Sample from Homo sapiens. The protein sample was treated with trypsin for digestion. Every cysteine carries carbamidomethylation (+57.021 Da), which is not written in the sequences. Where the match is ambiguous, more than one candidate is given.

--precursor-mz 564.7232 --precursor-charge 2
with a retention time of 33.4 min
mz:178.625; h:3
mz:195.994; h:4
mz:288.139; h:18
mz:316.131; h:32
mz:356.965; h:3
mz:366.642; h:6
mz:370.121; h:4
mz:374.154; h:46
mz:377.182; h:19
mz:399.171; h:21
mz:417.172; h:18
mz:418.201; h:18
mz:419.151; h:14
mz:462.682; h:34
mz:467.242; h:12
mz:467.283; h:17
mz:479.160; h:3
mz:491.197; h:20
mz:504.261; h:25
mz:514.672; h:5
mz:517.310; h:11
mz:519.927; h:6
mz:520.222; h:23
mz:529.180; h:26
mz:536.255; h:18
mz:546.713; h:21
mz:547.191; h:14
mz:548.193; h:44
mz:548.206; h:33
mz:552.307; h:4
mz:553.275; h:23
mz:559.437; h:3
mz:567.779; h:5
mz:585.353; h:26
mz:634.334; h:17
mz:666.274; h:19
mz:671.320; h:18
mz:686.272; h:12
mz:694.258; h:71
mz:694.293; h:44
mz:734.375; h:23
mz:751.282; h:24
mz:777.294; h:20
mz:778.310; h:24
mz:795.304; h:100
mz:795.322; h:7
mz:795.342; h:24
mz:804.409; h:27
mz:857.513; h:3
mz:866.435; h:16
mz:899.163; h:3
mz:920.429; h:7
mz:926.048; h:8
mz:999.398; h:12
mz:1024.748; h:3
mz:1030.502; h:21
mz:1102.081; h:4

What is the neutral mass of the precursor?
Multiplying (m/z − 1.00728) by 2 gives a neutral mass of 1127.432 Da.

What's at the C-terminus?
The residue is arginine (R).

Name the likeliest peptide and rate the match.
EGFTFEY(+79.97)R [0.99]

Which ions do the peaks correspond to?
y5 = 795.304, y4 = 694.258, y6-H2O(2+) = 462.682, b3-H2O = 316.131, y3-H2O = 529.180, y5-H2O = 777.294, y7-H2O(2+) = 491.197, b4-H2O = 417.172, y3 = 547.191, y7 = 999.398

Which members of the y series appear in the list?
y3, y4, y5 and y7.

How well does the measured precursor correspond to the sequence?
The m/z calculates to 564.7235, so the error is -0.6 ppm.